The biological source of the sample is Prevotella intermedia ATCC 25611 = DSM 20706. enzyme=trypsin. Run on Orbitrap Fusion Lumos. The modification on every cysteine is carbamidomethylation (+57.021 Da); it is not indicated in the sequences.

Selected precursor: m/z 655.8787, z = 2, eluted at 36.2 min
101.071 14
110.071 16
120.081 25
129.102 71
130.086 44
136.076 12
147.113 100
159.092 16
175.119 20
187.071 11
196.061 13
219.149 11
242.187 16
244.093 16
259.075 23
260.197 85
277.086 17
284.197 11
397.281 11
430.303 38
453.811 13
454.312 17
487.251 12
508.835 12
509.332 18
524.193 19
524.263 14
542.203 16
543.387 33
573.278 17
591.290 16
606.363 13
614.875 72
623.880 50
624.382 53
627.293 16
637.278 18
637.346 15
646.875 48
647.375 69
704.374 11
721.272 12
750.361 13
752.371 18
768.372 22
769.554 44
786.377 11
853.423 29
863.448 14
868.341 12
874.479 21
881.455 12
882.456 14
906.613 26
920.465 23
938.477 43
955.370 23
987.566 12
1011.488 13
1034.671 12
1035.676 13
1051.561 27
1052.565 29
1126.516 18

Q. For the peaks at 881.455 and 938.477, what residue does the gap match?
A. Subtraction gives 57.022, which matches the residue mass of glycine (G) (57.021).

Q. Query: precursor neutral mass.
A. 1309.743 Da, calculated as (m/z − 1.00728) × 2.

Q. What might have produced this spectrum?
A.
1. EM[+15.9949]QHIILGILK (very strong, 99%)

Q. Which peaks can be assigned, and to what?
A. 147.113: y1; 260.197: y2; 129.102: y1-H2O; 647.375: parent-H2O²⁺ 13C; 624.382: parent-CH4SO²⁺ 13C; 623.880: parent-CH4SO²⁺; 646.875: parent-H2O²⁺; 769.554: y7; 130.086: y1-NH3; 938.477: b8; 430.303: y4; 543.387: y5; 1052.565: b9 13C; 1051.561: b9; 906.613: y8; 920.465: b8-H2O; 259.075: b2-H2O; 768.372: b6; 874.479: b8-CH4SO; 524.193: b4-H2O; 637.278: b5-H2O; 277.086: b2; 110.071: immonium H; 242.187: y2-H2O; 542.203: b4; 591.290: b5-CH4SO; 101.071: immonium Q; 863.448: b7-H2O; 453.811: y8²⁺; 1035.676: y9 13C; 750.361: b6-H2O; 987.566: b9-CH4SO; 1034.671: y9; 881.455: b7; 284.197: int ILG; 704.374: b6-CH4SO; 397.281: int IILG
Probably co-isolated: ADDGTTDLYWR, 2+, precursor 656.79. Ions: 175.119: y1; 187.071: b2; 524.263: y3; 637.346: y4; 752.371: y5; 853.423: y6; 1011.488: y8; 1126.516: y9